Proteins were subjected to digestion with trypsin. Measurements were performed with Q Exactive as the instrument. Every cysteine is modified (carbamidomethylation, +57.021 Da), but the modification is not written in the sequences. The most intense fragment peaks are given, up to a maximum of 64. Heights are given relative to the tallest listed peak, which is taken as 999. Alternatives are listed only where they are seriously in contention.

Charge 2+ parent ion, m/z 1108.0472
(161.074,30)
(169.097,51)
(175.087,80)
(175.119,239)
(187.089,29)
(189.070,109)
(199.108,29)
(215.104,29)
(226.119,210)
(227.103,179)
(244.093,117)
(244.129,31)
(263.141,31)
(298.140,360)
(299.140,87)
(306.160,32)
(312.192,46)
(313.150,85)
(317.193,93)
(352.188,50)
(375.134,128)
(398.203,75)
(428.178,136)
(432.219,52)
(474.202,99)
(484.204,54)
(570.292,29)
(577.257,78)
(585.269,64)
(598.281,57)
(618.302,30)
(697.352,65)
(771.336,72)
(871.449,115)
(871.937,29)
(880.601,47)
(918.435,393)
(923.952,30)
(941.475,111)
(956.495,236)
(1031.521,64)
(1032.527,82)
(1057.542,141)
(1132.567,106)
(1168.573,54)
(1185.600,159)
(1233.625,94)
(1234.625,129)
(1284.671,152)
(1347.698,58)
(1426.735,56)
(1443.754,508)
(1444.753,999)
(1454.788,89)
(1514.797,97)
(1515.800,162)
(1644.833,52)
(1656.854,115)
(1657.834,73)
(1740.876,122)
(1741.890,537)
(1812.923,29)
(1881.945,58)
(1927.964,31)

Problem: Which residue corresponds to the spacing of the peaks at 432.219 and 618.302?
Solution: It works out to 186.083, which fits tryptophan (W) (residue mass 186.079).

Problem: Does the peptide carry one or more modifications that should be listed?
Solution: No, none to report.

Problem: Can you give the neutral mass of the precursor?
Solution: Multiplying (m/z − 1.00728) by 2 gives a neutral mass of 2214.080 Da.

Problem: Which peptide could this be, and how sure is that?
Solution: FWPQSDGLVQTPQLWDAAR [firm]

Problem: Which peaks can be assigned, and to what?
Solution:
175.12	y(1)+
306.16	a(2)+
313.15	internal PQS
317.19	y(3)+
428.18	internal PQSD
432.22	y(4)+
598.28	internal PQSDGL
618.30	y(5)+
941.48	y(17)++
956.50	y(8)+
1057.54	y(9)+
1168.57	y(10)-NH3+
1185.60	y(10)+
1284.67	y(11)+
1454.79	y(13)+
1881.95	y(17)+

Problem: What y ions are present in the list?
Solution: y1, y3, y4, y5, y8, y9, y10, y11, y13 and y17.